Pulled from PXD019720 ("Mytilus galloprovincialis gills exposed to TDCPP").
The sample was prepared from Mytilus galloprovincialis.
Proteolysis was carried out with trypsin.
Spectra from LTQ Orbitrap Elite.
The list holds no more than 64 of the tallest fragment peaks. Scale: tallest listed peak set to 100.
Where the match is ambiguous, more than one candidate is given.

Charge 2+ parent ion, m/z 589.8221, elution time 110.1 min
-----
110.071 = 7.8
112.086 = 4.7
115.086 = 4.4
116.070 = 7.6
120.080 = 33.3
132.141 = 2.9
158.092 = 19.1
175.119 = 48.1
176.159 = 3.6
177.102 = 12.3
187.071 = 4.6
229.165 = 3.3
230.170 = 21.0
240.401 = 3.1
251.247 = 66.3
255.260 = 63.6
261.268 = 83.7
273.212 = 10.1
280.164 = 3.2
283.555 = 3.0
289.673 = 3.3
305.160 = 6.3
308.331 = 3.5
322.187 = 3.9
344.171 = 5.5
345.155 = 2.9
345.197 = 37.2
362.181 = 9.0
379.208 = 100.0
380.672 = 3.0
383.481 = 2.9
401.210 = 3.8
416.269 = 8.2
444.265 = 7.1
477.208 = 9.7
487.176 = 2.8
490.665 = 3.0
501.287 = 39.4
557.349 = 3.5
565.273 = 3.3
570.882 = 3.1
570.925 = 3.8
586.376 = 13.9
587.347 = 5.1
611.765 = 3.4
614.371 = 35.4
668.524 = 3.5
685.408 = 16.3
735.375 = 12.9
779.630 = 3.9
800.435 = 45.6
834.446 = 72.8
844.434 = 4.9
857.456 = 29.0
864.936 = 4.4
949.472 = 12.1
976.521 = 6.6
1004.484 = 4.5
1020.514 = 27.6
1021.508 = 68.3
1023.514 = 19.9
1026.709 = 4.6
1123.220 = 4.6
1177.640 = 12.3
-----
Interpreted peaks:
* 175.119 = y1+ +R
* 322.187 = y2+ +F
* 379.208 = y3+ +G
* 565.273 = y5+ +AD
* 735.375 = y7+ +GL
* 834.446 = y8+ +V
* 345.197 = b1+ +[+229.1629]-D
* 444.265 = b2+ +V
* 501.287 = b3+ +G
* 614.371 = b4+ +L
* 685.408 = b5+ +A
* 800.435 = b6+ +D
* 857.456 = b7+ +G
* 158.092 = y1-NH3+
* 305.160 = y2-NH3+
* 362.181 = y3-NH3+
* 477.208 = y4-NH3+
* 416.269 = a2+
* 586.376 = a4+
* 187.071 = int. AD
* 112.086 = immonium R-NH3
* 120.080 = immonium F
* 230.170 = tag ion
Top hit: [+229.1629]-DVGLADGFR
Certainty: very high
Formula: C49[13C]4H84N13[15N]O16
Error: +0.2 ppm
Share of listed intensity explained: 54%
Neutral mass: 1177.630 Da
Order not shown by the fragments: none